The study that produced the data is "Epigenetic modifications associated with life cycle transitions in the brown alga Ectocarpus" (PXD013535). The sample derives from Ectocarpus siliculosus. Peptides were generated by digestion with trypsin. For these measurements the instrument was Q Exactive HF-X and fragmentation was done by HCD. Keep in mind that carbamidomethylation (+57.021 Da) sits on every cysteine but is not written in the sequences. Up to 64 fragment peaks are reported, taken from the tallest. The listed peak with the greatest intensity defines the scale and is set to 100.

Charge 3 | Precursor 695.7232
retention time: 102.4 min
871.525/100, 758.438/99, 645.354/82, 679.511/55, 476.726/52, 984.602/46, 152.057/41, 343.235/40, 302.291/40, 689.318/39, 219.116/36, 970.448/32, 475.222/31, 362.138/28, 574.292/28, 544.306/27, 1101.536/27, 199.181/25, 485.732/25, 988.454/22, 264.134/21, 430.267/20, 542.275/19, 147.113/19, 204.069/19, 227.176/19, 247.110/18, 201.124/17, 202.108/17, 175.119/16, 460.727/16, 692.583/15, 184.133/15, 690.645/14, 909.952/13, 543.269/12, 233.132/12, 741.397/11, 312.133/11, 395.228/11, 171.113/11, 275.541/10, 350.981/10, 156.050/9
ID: M(+15.99)VDLVDPTTLILLTNSPVK [confident, 99%]
Modifications: oxidation on M1; Calculated mass: 2084.1439 Da; Precursor mass error: +1.9 ppm; Explained intensity: 60%; Bonds covered: 14 of 18; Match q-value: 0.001; Species: Ectocarpus siliculosus
Labelled peaks:
147.113 → y1 +K
343.235 → y3 +PV
430.267 → y4 +S
544.306 → y5 +N
645.354 → y6 +T
758.438 → y7 +L
871.525 → y8 +L
984.602 → y9 +I
247.110 → b2 +M(+15.99)V
362.138 → b3 +D
475.222 → b4 +L
574.292 → b5 +V
689.318 → b6 +D
988.454 → b9 +PTT
1101.536 → b10 +L
970.448 → b9-H2O
219.116 → a2
199.181 → internal-LI-CO
227.176 → internal-LI